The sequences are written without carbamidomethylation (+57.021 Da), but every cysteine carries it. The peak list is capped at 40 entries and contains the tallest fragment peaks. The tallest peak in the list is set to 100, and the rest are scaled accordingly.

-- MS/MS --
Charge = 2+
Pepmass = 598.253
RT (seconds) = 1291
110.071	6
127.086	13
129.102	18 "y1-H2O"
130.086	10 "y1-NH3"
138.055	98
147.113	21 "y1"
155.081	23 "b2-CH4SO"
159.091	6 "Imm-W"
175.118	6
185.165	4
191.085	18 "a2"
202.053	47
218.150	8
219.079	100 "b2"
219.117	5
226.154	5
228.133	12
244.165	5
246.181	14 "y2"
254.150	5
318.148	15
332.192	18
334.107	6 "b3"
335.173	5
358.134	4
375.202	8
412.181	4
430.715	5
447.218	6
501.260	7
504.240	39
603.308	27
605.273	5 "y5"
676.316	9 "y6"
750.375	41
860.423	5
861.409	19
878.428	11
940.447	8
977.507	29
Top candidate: M(ox)ADWAEDDVK
Assignment confidence: very strong, 99%
PTMs: oxidation on M1 | Elemental formula: C50H74N12O20S | Monoisotopic mass: 1194.4863 Da | Bond coverage: 6 of 9

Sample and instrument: The proteins were cleaved with trypsin. The instrument was Q Exactive, and the fragmentation method was HCD.